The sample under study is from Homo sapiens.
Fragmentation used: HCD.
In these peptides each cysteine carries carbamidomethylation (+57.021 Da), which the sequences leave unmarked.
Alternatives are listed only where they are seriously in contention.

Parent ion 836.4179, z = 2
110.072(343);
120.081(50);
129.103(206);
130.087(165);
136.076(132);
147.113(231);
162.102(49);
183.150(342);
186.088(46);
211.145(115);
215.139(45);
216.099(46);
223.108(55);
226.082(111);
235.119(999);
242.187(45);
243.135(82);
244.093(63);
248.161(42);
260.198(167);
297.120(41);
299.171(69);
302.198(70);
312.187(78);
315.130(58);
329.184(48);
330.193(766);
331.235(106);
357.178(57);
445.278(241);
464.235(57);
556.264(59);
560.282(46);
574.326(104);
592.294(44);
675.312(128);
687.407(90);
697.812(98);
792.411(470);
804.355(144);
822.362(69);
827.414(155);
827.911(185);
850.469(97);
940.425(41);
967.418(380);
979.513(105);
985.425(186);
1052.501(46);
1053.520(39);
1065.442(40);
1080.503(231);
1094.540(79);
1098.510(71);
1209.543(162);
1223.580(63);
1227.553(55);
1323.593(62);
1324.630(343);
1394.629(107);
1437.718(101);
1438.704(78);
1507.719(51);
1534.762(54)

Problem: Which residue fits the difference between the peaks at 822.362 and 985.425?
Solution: The residue mass of tyrosine (Y) is 163.063, which matches the gap of 163.063.

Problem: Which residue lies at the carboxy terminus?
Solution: Lysine, written K.

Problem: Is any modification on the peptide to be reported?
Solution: None to report.

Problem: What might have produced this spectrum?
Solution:
1) HPITEDEYLENALK [very high, 99%]

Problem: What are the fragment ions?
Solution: b2 (235.119), b3-H2O (330.193), b8-H2O (967.418), imm. H (110.072), y11 (1324.630), internal-PI-CO (183.150), y4 (445.278), y1 (147.113), b9-H2O (1080.503), y1-H2O (129.103), b8 (985.425), precursor-NH3²⁺ (827.911), y2 (260.198), y1-NH3 (130.087), b10-H2O (1209.543), precursor-H2O²⁺ (827.414), b7-H2O (804.355), imm. Y (136.076), b6-H2O (675.312), internal-PI (211.145), internal-EN-H2O (226.082), b12-H2O (1394.629), y3 (331.235), y8 (979.513), y5 (574.326), y12 (1437.718), b12-H2O²⁺ (697.812), y7 (850.469), y6 (687.407), internal-LE (243.135), y9 (1094.540), b9 (1098.510), internal-NAL (299.171), b7 (822.362), internal-EN (244.093), y10 (1223.580), b11-H2O (1323.593), internal-PITED (556.264), internal-ENA (315.130), internal-LEN (357.178), b10 (1227.553), y13 (1534.762), b13-H2O (1507.719), b5-H2O (560.282), internal-EN-CO (216.099), internal-NA (186.088), y2-H2O (242.187), internal-IT (215.139), internal-ENA-H2O (297.120)